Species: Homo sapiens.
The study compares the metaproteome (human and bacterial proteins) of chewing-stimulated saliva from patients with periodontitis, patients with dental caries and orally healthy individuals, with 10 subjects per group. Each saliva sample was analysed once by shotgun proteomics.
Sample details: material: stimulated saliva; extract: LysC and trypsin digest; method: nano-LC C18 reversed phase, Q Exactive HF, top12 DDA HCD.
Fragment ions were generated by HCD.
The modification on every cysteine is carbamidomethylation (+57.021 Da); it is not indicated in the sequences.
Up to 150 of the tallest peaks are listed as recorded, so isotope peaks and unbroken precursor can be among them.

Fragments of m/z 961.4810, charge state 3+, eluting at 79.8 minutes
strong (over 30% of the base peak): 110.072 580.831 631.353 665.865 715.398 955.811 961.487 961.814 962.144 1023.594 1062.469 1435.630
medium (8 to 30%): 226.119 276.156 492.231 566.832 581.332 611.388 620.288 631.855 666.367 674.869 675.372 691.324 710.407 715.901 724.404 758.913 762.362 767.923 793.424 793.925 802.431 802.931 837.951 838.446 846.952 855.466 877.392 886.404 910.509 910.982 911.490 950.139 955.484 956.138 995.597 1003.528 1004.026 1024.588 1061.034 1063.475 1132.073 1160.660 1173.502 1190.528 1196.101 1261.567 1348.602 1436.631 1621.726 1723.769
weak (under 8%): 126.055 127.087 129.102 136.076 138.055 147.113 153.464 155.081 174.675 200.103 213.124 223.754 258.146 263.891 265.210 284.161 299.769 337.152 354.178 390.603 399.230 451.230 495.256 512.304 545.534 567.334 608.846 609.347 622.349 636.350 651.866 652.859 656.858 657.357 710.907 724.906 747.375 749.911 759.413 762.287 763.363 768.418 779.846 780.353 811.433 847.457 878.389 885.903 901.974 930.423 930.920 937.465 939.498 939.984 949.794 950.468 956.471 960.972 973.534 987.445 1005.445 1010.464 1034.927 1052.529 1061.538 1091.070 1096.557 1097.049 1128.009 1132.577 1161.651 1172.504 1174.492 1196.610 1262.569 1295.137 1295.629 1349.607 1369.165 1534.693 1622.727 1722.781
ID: ILRLDQGNLHTSVSSAQGQDAAQSEEK
Confidence: 0.99
Alternatives: none
Theoretical neutral mass: 2881.4166 Da; Explained intensity: 67%; Cleavages seen: 19 of 26; Neutral mass: 2881.421 Da; Order not fixed by the main ion series: I1-D5, Q6-N8, S24-E25
Explained peaks:
955.811	precursor-NH3+++
1062.469	y10
665.865	b12-H2O++
1023.594	b9
1435.630	y14
631.353	b11++
715.398	b13-H2O++
110.072	H immonium
580.831	b10++
611.388	b5
910.982	b17++
837.951	b16-H2O++
767.923	b14++
956.138	precursor-NH3+++ M+1
674.869	b12++
1348.602	y13
955.484	precursor-H2O+++
492.231	y4
1061.034	b20++
911.490	b17++ M+1
758.913	b14-H2O++
1160.660	b10
715.901	b13-H2O++ M+1
1621.726	y16
1436.631	y14 M+1
762.362	y7
846.952	b16++
838.446	b16-H2O++ M+1
581.332	b10++ M+1
631.855	b11++ M+1
877.392	y8
724.404	b13++
675.372	b12++ M+1
1261.567	y12
995.597	a9
620.288	y5
666.367	b12-H2O++ M+1
691.324	y6
1063.475	y10 M+1
1190.528	y11
910.509	b8
1132.073	b22++
1173.502	y11-NH3
1004.026	b19++ M+1
802.931	b15-NH3++
1196.101	b23++
276.156	y2
1003.528	b19++
802.431	b15-H2O++
1096.557	b21++
930.920	y18++ M+1
759.413	b14-H2O++ M+1
1132.577	b22++ M+1
1128.009	y22-NH3++
1622.727	y16 M+1
147.113	y1
1722.781	y17
956.471	precursor-NH3+++ M+2
129.102	y1-H2O
1061.538	b20++ M+1
768.418	b14++ M+1
939.498	b18++
1097.049	b21++ M+1
1349.607	y13 M+1
1196.610	b23++ M+1
1262.569	y12 M+1
1295.137	b25-H2O++
901.974	b17-H2O++
847.457	b16++ M+1
1295.629	b25-H2O++ M+1
811.433	b15++
1534.693	y15
724.906	b13++ M+1
1052.529	b20-NH3++
622.349	b11-H2O++
1005.445	y9
878.389	y8 M+1
930.423	y18++
512.304	b9++
763.363	y7 M+1
987.445	y9-H2O
258.146	y2-H2O
200.103	int. AQ